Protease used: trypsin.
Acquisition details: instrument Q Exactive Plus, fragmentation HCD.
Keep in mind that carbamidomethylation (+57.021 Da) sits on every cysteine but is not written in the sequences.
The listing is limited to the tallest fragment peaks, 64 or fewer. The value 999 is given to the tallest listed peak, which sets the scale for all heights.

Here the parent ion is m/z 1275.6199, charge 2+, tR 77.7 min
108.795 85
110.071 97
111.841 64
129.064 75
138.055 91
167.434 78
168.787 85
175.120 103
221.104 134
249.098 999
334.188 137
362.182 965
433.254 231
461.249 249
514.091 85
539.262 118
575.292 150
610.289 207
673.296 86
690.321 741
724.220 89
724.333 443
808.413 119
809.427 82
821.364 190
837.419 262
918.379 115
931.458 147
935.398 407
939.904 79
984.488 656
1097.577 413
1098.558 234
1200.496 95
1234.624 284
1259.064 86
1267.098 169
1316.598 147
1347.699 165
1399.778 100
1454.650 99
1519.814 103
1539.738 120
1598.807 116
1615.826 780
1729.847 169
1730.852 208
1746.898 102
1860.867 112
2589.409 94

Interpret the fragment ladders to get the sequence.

The 2+ precursor ion, m/z 1275.6199, has neutral mass 2549.225 Da.

The y series goes from the C-terminus, and its starting value is water plus a proton (19.018):
y1 175.120: +156.102 = R
y 539.262: +364.142 = a stretch of undetermined residues
y 610.289: +71.027 = A
y 724.333: +114.044 = N
y 837.419: +113.086 = L/I
y 984.488: +147.069 = F
y 1097.577: +113.089 = L/I
y 1234.624: +137.047 = H
y 1347.699: +113.075 = L/I
y 1615.826: +268.127 = a stretch of undetermined residues
Between the last y ion and the whole peptide (MH+): 934.41 = a stretch of undetermined residues

b series, N-terminal end first, starting from the mass of a proton (1.007):
b2 249.098: +248.091 = a mass that would fit M(+15.99) + T
b3 362.182: +113.084 = L/I
b4 461.249: +99.067 = V
b5 575.292: +114.043 = N
b6 690.321: +115.029 = D
b7 821.364: +131.043 = M
b8 935.398: +114.034 = N
b 1316.598: +381.200 = a stretch of undetermined residues

Combined: [248.091 Da]LVNDMN[268.127 Da]LHLFLNA[364.142 Da]R. These steps give only the mass of each gap. Each L may be isoleucine.

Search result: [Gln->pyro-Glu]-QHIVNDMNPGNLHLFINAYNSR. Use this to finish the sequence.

- [Gln->pyro-Glu]-QH: calculated 248.091, observed 248.091
- PGN: calculated 268.117, observed 268.127
- YNS: calculated 364.138, observed 364.142
The peptide's calculated mass is 2549.223 Da.

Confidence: 0.99
Labelled peaks: 175.120: y(1) +R, 539.262: y(4) +YNS, 610.289: y(5) +A, 724.333: y(6) +N, 837.419: y(7) +I, 984.488: y(8) +F, 1097.577: y(9) +L, 1234.624: y(10) +H, 1347.699: y(11) +L, 1615.826: y(14) +PGN, 808.413: y(14)^2+, 1729.847: y(15) +N, 249.098: b(2) +[Gln->pyro-Glu]-QH, 362.182: b(3) +I, 461.249: b(4) +V, 575.292: b(5) +N, 690.321: b(6) +D, 821.364: b(7) +M, 935.398: b(8) +N, 1316.598: b(12), 1598.807: y(14)-17, 673.296: b(6)-17, 918.379: b(8)-17, 221.104: a(2), 334.188: a(3), 433.254: a(4), 1267.098: precursor-17^2+, 110.071: imm(H), 1730.852: y(15) 13C